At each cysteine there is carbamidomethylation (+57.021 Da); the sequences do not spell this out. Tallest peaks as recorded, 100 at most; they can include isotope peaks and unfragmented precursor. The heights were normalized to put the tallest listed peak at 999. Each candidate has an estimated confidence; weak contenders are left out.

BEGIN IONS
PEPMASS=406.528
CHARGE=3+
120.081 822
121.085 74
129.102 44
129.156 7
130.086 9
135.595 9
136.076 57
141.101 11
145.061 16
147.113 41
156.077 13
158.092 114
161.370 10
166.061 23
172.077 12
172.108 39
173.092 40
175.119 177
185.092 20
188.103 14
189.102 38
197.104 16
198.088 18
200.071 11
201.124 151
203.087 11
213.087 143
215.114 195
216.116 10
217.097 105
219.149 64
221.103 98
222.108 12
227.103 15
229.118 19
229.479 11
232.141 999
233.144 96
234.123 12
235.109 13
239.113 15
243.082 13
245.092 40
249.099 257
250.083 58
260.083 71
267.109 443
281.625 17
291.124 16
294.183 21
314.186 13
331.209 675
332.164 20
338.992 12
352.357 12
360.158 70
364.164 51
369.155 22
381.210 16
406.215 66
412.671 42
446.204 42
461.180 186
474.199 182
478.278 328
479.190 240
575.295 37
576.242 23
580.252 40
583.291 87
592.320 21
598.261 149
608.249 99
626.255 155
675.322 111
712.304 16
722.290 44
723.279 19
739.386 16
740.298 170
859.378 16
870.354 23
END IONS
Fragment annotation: y1 +R at 175.119 | y2 +G at 232.141 | y3 +V at 331.209 | y4 +F at 478.278 | y5 +N at 592.320 | y6 +F at 739.386 | b2 +EH at 267.109 | b3 +P at 364.164 | b4 +D at 479.190 | b5 +F at 626.255 | b6 +N at 740.298 | y1-NH3 at 158.092 | y2-NH3 at 215.114 | y3-NH3 at 314.186 | y5-NH3 at 575.295 | b2-H2O at 249.099 | b4-H2O at 461.180 | b5-H2O at 608.249 | b6-H2O at 722.290 | b6-NH3 at 723.279 | b7-NH3 at 870.354 | a2 at 239.113 | a5 at 598.261 | a6 at 712.304 | PD-CO internal at 185.092 | PD internal at 213.087 | PDF internal at 360.158 | PDFN internal at 474.199 | immonium F at 120.081 | immonium F isotope at 121.085 | y2-NH3 isotope at 216.116 | y2 isotope at 233.144
Match: EHPDFNFVGR
Reliability: 99%
Alternative assignments: none
Mods: none
Intensity explained: 78%
Bond coverage: 8 of 9
Order not shown by the fragments: E1-H2

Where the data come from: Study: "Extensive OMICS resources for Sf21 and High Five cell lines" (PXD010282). Species in the dataset: Spodoptera frugiperda and Trichoplusia ni. Recorded for this sample: strain: High Five; material: cells; extract: tryptic peptides, high pH reversed-phase prefractionated; method: MaxQuant Andromeda peak list, HCD FTMS. Cleaved with trypsin. These are deconvoluted peaks, so an ion of higher charge, the precursor included, can appear at its 1+ m/z.